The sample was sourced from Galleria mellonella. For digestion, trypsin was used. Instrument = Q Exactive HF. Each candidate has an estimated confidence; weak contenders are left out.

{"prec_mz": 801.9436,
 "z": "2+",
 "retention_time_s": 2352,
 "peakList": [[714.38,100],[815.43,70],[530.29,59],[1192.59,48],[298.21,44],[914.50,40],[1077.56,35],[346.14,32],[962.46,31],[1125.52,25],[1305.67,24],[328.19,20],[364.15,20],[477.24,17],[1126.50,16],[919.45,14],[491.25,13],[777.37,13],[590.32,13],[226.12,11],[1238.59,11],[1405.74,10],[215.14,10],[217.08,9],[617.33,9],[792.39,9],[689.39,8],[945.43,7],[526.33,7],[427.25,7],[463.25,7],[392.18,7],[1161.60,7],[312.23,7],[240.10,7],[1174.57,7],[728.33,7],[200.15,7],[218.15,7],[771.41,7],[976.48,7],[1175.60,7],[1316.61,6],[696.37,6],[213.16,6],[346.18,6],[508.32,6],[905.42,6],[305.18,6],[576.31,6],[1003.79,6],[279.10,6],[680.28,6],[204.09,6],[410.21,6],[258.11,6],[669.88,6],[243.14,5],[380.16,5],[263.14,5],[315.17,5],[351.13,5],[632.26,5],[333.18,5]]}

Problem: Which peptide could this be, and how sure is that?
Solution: VVVLDYVTPSPQGTK
Match confidence: high

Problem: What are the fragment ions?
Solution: internal VL = 213.16 | internal PQ = 226.12 | internal YV = 263.14 | internal DY = 279.10 | b3 = 298.21 | y3 = 305.18 | internal VVL = 312.23 | internal VLD = 328.19 | internal LDY = 392.18 | internal PSPQ = 410.21 | internal VVLD = 427.25 | internal VLDY = 491.25 | b5-H2O = 508.32 | b5 = 526.33 | y5 = 530.29 | y6 = 617.33 | b6 = 689.39 | y7-H2O = 696.37 | y7 = 714.38 | y8 = 815.43 | y9 = 914.50 | y10 = 1077.56 | y11-H2O = 1174.57 | y11 = 1192.59 | y12 = 1305.67